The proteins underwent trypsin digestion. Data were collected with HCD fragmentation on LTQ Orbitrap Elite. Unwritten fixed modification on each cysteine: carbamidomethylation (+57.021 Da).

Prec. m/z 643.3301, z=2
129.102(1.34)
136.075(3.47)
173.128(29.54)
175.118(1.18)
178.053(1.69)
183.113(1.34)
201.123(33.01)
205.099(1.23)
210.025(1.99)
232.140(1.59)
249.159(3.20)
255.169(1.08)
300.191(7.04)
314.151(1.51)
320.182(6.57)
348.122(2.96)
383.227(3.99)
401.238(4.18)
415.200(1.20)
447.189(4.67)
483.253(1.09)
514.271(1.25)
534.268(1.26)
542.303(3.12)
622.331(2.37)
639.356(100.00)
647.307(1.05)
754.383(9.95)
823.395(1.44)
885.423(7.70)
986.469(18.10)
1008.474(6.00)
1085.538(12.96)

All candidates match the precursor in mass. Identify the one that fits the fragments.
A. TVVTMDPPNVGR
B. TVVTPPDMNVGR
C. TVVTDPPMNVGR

Answer A: TVVTMDPPNVGR. Per candidate, the matched b and y ions number 13 for A, 8 for B and 8 for C.

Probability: 0.99
What each peak is: 175.118 (y1) | 232.140 (y2) | 542.303 (y5) | 639.356 (y6) | 320.182 (y6 2+) | 754.383 (y7) | 885.423 (y8) | 986.469 (y9) | 1085.538 (y10) | 201.123 (b2) | 300.191 (b3) | 401.238 (b4) | 647.307 (b6) | 622.331 (y6-NH3) | 534.268 (y10-H2O 2+) | 183.113 (b2-H2O) | 383.227 (b4-H2O) | 514.271 (b5-H2O) | 823.395 (b8-H2O) | 173.128 (a2) | 348.122 (TMD internal) | 447.189 (VTMD internal)